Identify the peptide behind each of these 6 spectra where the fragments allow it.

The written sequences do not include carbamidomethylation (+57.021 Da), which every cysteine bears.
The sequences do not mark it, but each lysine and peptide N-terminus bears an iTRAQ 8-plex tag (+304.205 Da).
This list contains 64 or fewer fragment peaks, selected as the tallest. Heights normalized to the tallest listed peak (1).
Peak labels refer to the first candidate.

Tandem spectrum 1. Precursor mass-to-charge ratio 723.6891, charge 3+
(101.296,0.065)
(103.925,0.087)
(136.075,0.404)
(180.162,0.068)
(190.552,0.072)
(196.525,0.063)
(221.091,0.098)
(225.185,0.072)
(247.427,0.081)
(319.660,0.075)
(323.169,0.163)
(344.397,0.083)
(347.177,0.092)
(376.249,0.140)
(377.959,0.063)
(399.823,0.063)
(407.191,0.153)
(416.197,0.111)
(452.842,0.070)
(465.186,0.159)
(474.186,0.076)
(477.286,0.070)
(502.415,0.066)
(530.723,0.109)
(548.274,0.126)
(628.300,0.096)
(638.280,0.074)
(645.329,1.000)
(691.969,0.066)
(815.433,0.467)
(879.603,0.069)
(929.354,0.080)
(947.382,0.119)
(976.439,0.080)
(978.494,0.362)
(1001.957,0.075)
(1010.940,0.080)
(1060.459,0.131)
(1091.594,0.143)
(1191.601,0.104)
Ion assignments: no assignments
Suggested sequence: no reliable match

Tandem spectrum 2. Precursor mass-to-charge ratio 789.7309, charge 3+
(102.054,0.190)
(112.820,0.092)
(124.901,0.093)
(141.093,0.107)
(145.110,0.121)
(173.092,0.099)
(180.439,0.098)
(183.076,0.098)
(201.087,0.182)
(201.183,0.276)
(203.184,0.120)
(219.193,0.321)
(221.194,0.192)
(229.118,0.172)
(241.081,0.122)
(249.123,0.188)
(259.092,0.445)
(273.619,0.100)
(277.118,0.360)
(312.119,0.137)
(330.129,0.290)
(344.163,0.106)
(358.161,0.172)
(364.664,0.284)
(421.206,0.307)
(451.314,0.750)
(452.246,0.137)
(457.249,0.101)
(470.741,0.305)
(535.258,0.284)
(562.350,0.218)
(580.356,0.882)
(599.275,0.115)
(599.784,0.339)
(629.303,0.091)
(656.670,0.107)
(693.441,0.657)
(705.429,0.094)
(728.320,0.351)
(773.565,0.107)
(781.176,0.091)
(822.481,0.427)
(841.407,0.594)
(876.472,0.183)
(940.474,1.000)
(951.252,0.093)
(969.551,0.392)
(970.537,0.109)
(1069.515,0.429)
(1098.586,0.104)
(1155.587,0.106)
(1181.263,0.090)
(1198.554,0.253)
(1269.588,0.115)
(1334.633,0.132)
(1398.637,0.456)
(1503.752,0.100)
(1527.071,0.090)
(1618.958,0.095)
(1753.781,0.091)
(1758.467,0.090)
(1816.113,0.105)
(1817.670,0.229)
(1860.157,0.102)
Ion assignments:
* 451.314 = y1 +K
* 580.356 = y2 +E
* 693.441 = y3 +I
* 822.481 = y4 +E
* 969.551 = y5 +F
* 1098.586 = y6 +E
* 452.246 = b1 +M[+15.9949]
* 599.275 = b2 +M[+15.9949]
* 728.320 = b3 +E
* 841.407 = b4 +L
* 940.474 = b5 +V
* 1069.515 = b6 +E
* 1198.554 = b7 +E
* 1269.588 = b8 +A
* 1398.637 = b9 +E
* 562.350 = y2-H2O
* 876.472 = b5-CH4SO
* 1334.633 = b9-CH4SO
* 173.092 = internal EA-CO
* 183.076 = internal EA-H2O
* 201.087 = internal EA
* 229.118 = internal VE
* 241.081 = internal EE-H2O
* 249.123 = internal EF-CO
* 259.092 = internal EE
* 277.118 = internal EF
* 312.119 = internal EEA-H2O
* 330.129 = internal EEA
* 358.161 = internal VEE
* 102.054 = immonium E
Suggested sequence: M[+15.9949]M[+15.9949]ELVEEAEFEIEK (0.99)

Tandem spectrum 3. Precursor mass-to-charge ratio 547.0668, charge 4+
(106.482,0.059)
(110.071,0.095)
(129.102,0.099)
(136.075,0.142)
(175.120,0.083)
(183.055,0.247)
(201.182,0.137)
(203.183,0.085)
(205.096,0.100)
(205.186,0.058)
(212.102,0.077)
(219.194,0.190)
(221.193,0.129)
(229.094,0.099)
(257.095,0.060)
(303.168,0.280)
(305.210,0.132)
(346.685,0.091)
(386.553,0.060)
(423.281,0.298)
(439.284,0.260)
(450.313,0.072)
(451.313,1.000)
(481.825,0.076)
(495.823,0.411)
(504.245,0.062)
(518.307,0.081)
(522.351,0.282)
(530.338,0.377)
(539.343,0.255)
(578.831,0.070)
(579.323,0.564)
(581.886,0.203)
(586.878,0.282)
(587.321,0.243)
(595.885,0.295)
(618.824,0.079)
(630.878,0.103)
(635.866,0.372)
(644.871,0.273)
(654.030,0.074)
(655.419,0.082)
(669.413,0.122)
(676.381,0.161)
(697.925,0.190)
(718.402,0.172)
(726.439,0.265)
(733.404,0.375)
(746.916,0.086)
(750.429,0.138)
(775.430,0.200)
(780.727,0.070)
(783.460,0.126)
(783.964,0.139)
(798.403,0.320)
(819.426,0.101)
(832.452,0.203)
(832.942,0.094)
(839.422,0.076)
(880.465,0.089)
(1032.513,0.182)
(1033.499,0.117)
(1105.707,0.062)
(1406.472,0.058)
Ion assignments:
* 451.313 = y1 +K
* 522.351 = y2 +A
* 750.429 = y5 +GGN
* 644.871 = b6^2
* 718.402 = b7^2 +F
* 746.916 = b8^2 +G
* 775.430 = b9^2 +G
* 832.452 = b10^2 +N
* 676.381 = y4-NH3
* 733.404 = y5-NH3
* 880.465 = y6-NH3
* 439.284 = b3-H3PO4^2
* 495.823 = b4-H3PO4^2
* 539.343 = b5-H3PO4^2
* 579.323 = b5-H2O^2
* 595.885 = b6-H3PO4^2
* 635.866 = b6-H2O^2
* 669.413 = b7-H3PO4^2
* 697.925 = b8-H3PO4^2
* 726.439 = b9-H3PO4^2
* 783.460 = b10-H3PO4^2
* 205.096 = internal FG
* 229.094 = internal GGN
* 305.210 = cleaved tag
* 783.964 = b10-H3PO4^2 13C
* 832.942 = b10^2 13C
Suggested sequence: KGT[+79.9663]ISLFGGNAK (0.98)

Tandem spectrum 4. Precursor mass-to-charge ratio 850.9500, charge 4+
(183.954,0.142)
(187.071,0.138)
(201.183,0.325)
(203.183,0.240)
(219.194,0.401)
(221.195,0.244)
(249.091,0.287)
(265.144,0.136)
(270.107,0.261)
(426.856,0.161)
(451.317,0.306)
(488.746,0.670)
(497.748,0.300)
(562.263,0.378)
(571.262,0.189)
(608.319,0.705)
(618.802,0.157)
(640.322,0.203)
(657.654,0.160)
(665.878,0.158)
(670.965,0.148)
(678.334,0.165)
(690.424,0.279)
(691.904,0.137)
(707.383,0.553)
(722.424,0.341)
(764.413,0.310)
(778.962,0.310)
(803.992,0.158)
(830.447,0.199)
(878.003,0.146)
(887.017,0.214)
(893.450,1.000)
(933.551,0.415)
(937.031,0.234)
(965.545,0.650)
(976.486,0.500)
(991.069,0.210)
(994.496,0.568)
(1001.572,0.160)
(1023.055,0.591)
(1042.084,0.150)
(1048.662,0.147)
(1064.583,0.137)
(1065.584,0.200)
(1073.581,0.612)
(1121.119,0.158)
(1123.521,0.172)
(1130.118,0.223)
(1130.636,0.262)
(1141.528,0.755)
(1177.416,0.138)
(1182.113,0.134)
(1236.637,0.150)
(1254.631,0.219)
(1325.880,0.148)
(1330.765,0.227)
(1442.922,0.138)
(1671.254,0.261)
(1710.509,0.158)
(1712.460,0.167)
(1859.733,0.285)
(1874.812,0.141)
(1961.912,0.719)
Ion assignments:
* 451.317 = y1 +K
* 1330.765 = y6
* 665.878 = y6^2
* 722.424 = y7^2 +I
* 778.962 = y8^2 +I
* 937.031 = y11^2 +TTN
* 965.545 = y12^2 +G
* 1023.055 = y13^2 +D
* 1073.581 = y14^2 +T
* 1130.118 = y15^2 +L
* 608.319 = b3 +TSD
* 707.383 = b4 +V
* 764.413 = b5 +G
* 893.450 = b6 +E
* 994.496 = b7 +T
* 1141.528 = b8 +M[+15.9949]
* 1254.631 = b9 +L
* 690.424 = y7-CH4SO^2
* 878.003 = y10-NH3^2
* 933.551 = y12-CH4SO^2
* 991.069 = y13-CH4SO^2
* 1064.583 = y14-H2O^2
* 1121.119 = y15-H2O^2
* 976.486 = b7-H2O
* 1123.521 = b8-H2O
* 187.071 = internal GE
* 249.091 = internal TM[+15.9949]
* 1130.636 = y15^2 13C
Suggested sequence: TSDVGETM[+15.9949]LTDGTTNIINAM[+15.9949]KDK with an M+1 precursor (0.99)

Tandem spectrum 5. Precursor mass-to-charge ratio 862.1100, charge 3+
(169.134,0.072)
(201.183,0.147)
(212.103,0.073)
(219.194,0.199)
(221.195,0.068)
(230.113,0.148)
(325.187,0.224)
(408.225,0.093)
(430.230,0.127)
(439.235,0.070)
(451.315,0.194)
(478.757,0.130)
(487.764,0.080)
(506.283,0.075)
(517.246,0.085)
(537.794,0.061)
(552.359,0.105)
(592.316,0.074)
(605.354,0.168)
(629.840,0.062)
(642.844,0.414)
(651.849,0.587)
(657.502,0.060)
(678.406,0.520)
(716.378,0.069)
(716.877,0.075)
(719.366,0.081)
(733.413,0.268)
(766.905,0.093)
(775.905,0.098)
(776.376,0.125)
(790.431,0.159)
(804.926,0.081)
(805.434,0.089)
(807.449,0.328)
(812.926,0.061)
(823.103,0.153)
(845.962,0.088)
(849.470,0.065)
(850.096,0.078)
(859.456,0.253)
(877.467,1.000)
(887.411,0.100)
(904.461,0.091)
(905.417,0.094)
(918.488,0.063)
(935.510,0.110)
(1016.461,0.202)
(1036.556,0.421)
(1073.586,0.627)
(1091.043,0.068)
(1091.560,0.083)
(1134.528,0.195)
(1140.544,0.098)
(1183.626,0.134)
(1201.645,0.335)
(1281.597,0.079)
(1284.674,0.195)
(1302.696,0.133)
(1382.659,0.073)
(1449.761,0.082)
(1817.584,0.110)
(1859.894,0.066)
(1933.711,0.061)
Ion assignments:
* 451.315 = y1 +K
* 552.359 = y2 +T
* 719.366 = y3 +S[+79.9663]
* 776.376 = y4 +G
* 905.417 = y5 +E
* 517.246 = y6^2 +Q
* 1134.528 = y7 +T
* 1281.597 = y8 +F
* 1382.659 = y9 +T
* 506.283 = b2 +NS
* 605.354 = b3 +V
* 733.413 = b4 +Q
* 790.431 = b5 +G
* 877.467 = b6 +S
* 1073.586 = b8 +PV
* 1201.645 = b9 +Q
* 1302.696 = b10 +T
* 1449.761 = b11 +F
* 678.406 = y4-H3PO4
* 807.449 = y5-H3PO4
* 887.411 = y5-H2O
* 935.510 = y6-H3PO4
* 1016.461 = y6-NH3
* 1036.556 = y7-H3PO4
* 592.316 = y8-H3PO4^2
* 642.844 = y9-H3PO4^2
* 804.926 = y12-H3PO4^2
* 716.378 = b4-NH3
* 859.456 = b6-H2O
* 1183.626 = b9-H2O
* 1284.674 = b10-H2O
* 849.470 = a6
* 212.103 = internal QT-H2O
* 230.113 = internal QT
* 325.187 = internal PVQ
* 805.434 = y12-H3PO4^2 13C
Suggested sequence: NSVQGSPVQTFTQEGS[+79.9663]TK with an M+1 precursor (0.70); NSVQGSPVQTFTQEGST[+79.9663]K with an M+1 precursor (0.30)
Positional isomers that this scan does not fully resolve.

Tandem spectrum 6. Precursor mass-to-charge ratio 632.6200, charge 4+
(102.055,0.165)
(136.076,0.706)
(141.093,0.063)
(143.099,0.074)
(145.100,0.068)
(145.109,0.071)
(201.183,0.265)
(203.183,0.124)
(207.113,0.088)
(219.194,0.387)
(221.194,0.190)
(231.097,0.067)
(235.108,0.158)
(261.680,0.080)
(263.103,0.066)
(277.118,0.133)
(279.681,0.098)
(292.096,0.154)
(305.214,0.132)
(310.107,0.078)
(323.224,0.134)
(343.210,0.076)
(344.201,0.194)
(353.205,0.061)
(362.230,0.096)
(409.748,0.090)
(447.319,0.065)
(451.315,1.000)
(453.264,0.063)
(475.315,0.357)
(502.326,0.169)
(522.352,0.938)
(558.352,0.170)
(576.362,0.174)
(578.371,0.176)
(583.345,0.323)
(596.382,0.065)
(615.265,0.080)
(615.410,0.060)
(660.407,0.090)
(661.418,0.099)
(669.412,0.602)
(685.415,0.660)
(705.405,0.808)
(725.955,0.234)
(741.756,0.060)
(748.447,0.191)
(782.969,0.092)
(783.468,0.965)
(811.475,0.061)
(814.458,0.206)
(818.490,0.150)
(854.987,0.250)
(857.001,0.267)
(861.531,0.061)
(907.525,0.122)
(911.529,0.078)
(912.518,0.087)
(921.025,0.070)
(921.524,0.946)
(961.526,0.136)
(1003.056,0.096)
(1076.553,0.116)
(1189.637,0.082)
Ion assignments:
* 451.315 = y1 +K
* 522.352 = y2 +A
* 261.680 = y2^2
* 685.415 = y3 +Y
* 343.210 = y3^2
* 814.458 = y4 +E
* 961.526 = y5 +F
* 1076.553 = y6 +D
* 1189.637 = y7 +L
* 811.475 = y8^2 +K
* 854.987 = y9^2 +S
* 911.529 = y10^2 +L
* 362.230 = b1 +G
* 475.315 = b2 +I
* 576.362 = b3 +T
* 705.405 = b4 +E
* 818.490 = b5 +L
* 669.412 = b7^2 +SK
* 725.955 = b8^2 +L
* 783.468 = b9^2 +D
* 857.001 = b10^2 +F
* 921.524 = b11^2 +E
* 1003.056 = b12^2 +Y
* 558.352 = b3-H2O
* 660.407 = b7-H2O^2
* 912.518 = b11-H2O^2
* 447.319 = a2
* 207.113 = internal YA-CO
* 231.097 = internal TE
* 235.108 = internal YA
* 263.103 = internal DF
* 277.118 = internal FE
* 661.418 = internal KLD
* 748.447 = internal SKLD
* 102.055 = immonium E
* 136.076 = immonium Y
* 305.214 = cleaved tag
Suggested sequence: GITELSKLDFEYAK with an M+1 precursor (0.99)

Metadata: Sample source (organism): Phaeodactylum tricornutum. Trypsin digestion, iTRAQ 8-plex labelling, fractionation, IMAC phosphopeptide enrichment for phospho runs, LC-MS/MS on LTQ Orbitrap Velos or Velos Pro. Measurements were performed with LTQ Orbitrap Velos as the instrument.